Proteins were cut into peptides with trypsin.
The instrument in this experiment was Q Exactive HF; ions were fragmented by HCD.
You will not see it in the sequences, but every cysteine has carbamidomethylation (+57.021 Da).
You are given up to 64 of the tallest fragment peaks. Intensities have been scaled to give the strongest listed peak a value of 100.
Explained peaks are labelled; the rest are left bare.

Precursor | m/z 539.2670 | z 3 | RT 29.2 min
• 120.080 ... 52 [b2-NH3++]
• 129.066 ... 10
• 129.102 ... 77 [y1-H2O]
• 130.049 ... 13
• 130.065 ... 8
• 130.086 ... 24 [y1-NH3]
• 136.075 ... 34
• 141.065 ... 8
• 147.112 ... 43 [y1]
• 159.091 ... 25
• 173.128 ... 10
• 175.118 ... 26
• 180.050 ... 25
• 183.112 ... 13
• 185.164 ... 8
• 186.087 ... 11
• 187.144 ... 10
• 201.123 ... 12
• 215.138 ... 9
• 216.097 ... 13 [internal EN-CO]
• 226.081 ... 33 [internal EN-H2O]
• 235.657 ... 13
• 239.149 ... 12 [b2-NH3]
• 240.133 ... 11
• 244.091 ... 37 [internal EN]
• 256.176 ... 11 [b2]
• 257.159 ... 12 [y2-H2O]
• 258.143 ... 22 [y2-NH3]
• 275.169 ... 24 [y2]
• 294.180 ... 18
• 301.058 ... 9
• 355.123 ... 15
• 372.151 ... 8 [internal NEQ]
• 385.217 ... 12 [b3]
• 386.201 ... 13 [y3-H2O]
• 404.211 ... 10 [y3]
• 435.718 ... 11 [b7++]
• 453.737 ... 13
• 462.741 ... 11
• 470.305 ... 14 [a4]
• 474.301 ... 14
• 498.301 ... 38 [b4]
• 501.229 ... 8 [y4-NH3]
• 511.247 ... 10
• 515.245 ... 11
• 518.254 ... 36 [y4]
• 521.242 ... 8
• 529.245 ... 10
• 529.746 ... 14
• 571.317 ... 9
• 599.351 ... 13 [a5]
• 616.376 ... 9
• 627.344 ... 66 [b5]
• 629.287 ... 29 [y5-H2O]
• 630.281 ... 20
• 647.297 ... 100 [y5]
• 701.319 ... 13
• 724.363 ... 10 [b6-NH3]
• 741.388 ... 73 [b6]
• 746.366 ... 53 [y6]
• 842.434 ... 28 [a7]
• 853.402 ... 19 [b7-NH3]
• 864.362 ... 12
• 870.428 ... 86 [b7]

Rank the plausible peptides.
- VRELENEVENEQK - 99%

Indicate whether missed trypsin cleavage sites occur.
1 in total, after R2.